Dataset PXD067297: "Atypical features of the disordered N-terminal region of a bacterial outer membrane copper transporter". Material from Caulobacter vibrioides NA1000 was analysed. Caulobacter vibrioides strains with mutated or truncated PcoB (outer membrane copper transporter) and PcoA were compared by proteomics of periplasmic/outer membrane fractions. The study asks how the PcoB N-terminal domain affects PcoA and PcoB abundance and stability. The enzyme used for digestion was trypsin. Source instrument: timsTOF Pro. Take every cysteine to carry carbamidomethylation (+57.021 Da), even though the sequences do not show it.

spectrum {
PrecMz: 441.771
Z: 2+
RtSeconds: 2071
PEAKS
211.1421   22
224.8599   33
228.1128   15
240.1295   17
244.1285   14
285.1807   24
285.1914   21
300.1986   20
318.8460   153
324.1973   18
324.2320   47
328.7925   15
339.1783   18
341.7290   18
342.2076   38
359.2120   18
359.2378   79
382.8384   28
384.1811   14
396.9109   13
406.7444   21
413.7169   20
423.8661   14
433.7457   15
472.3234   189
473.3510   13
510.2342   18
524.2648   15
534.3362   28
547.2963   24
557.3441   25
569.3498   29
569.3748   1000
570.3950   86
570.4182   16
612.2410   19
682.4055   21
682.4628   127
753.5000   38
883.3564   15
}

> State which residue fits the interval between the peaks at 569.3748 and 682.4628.
The interval measures 113.0880 and matches leucine or isoleucine (L/I), residue mass 113.0841.

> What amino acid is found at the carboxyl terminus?
Arginine, symbol R.

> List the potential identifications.
1. EALPILAR	0.99

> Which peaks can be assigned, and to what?
359.2378 y3 | 472.3234 y4 | 569.3748 y5 | 285.1914 y5(2+) | 682.4628 y6 | 341.7290 y6(2+) | 753.5000 y7 | 342.2076 y3-NH3 | 211.1421 internal-LP